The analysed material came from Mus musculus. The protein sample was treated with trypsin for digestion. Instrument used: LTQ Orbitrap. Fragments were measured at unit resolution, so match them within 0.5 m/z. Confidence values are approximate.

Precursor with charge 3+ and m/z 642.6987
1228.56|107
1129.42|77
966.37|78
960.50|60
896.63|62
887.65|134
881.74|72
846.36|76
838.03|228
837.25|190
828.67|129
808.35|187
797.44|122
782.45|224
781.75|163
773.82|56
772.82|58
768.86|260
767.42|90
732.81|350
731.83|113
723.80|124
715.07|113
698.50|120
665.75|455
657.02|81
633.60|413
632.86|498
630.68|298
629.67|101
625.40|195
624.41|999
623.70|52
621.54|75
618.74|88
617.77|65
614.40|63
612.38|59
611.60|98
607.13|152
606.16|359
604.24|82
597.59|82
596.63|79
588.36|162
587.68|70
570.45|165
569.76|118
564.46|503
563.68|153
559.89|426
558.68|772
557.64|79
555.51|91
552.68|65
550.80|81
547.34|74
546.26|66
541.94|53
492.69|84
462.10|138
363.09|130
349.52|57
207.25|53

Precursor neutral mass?
In daltons, 1925.074, from (m/z − 1.00728) × 3.

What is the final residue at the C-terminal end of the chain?
Residue: lysine (K).

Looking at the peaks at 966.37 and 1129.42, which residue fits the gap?
The gap equals 163.05 and corresponds to tyrosine (Y), which has a residue mass of 163.06.

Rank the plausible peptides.
YAQVK(+6)PDGTYVK(+6)PLSNK(+6), very strong, 99%

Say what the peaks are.
564.46,y(5)
665.75,y(12)++
606.16,b(11)-H2O++ or b(11)-NH3++
732.81,y(13)++
782.45,y(14)++
808.35,b(7)
588.36,y(16)+++
462.10,b(4)
887.65,b(16)++
363.09,b(3)
797.44,y(7)
698.50,y(6)
1228.56,b(11)
657.02,y(12)-H2O++
550.80,y(10)-H2O++
966.37,b(9)
1129.42,b(10)
846.36,y(15)++
547.34,y(5)-NH3
546.26,y(5)-H2O
617.77,y(11)++
960.50,y(8)
207.25,a(2)

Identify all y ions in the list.
y5, y6, y7, y8, y11, y12, y13, y14, y15 and y16.